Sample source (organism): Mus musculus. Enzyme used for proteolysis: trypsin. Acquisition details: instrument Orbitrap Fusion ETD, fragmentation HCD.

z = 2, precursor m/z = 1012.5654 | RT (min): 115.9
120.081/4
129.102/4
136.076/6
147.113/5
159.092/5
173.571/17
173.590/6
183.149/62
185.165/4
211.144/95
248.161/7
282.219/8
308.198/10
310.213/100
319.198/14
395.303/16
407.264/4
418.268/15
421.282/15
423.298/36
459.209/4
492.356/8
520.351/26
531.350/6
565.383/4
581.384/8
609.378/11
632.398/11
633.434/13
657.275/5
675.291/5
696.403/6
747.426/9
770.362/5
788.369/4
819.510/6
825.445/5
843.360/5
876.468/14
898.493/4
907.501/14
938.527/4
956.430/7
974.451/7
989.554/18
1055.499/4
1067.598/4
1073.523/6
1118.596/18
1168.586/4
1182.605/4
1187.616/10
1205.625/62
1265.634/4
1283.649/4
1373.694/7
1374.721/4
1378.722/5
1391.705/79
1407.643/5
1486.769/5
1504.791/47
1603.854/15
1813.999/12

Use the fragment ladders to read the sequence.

A neutral mass of 2023.116 Da follows from the precursor at m/z 1012.5654 with charge 2+.

y ladder (C-terminus first), start = water + proton (19.018):
y1 147.113: +128.095 = K
y2 248.161: +101.048 = T
y3 319.198: +71.037 = A
y4 418.268: +99.070 = V
y5 531.350: +113.082 = L/I
y6 632.398: +101.048 = T
y7 747.426: +115.028 = D
y8 876.468: +129.042 = E
y9 989.554: +113.086 = L/I
y10 1118.596: +129.042 = E
y11 1205.625: +87.029 = S
y12 1391.705: +186.080 = W
y13 1504.791: +113.086 = L/I
y14 1603.854: +99.063 = V
y16 1813.999: +210.145 = possibly L/I + P (order not shown)
From the final y ion to the full peptide (MH+): 210.12 = possibly L/I + P (order not shown)

With a proton (1.007) as the starting point, the b ladder from the N-terminus reads:
b2 211.144: +210.137 = possibly L/I + P (order not shown)
b3 308.198: +97.054 = P
b4 421.282: +113.084 = L/I
b5 520.351: +99.069 = V
b6 633.434: +113.083 = L/I
b7 819.510: +186.076 = W

These steps get as far as (210.137 Da)PLVLWSELEDTLVATK, leaving the gaps open. L stands for leucine or isoleucine, which have the same mass.

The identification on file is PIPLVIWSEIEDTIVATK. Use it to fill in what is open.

PI accounts for the 210.137 gap (calc. 210.137).
Total: 2023.124 Da calculated, 2023.116 Da from the precursor.

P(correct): 99%
Assigned peaks:
147.113,y1
248.161,y2
319.198,y3
418.268,y4
531.350,y5
632.398,y6
747.426,y7
876.468,y8
989.554,y9
1118.596,y10
1205.625,y11
1391.705,y12
1504.791,y13
1603.854,y14
1813.999,y16
907.501,y16(2+)
211.144,b2
308.198,b3
421.282,b4
520.351,b5
633.434,b6
819.510,b7
129.102,y1-18
1187.616,y11-18
1373.694,y12-18
1486.769,y13-18
898.493,y16-18(2+)
1374.721,b12-18
183.149,a2
492.356,a5
310.213,internal-PLV
423.298,internal-IPLV
459.209,internal-SEIE
609.378,internal-PLVIW
159.092,W immonium